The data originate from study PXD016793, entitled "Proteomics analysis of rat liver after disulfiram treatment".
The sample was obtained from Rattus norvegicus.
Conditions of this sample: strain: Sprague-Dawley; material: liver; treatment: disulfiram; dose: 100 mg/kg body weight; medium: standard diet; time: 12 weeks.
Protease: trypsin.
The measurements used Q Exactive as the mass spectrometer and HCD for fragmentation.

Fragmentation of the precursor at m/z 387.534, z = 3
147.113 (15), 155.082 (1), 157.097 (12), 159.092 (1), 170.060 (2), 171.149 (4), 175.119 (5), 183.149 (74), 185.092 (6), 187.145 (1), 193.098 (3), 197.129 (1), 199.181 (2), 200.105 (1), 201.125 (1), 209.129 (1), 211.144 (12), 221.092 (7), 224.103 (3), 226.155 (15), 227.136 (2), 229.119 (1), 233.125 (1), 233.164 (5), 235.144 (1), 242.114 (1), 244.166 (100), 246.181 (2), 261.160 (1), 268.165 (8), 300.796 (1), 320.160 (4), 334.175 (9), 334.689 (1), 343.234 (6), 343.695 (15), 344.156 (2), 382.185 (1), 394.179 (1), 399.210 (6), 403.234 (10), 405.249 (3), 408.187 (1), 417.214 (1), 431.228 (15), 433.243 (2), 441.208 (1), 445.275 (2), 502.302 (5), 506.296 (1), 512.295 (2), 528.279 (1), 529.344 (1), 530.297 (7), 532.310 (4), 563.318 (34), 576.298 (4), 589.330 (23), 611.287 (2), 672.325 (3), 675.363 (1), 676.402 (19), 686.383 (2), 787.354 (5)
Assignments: [(175.12, "y1 +R"), (399.21, "y3 +SH"), (512.30, "y4 +I"), (672.33, "y5 +C[+57.0215]"), (787.35, "y6 +D"), (394.18, "y6++"), (261.16, "b2 +FI"), (382.19, "y3-NH3"), (233.16, "a2")]
Matches: {"FIIDC[+57.0215]ISHR": 0.90}
Formula: C51H81N15O14S; Theoretical neutral mass: 1159.5808 Da; Intensity explained: 6%; Cleavages seen: 6 of 8; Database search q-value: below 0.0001; Observed mass: 1159.580 Da; Order not shown by the fragments: F1-I2, S7-H8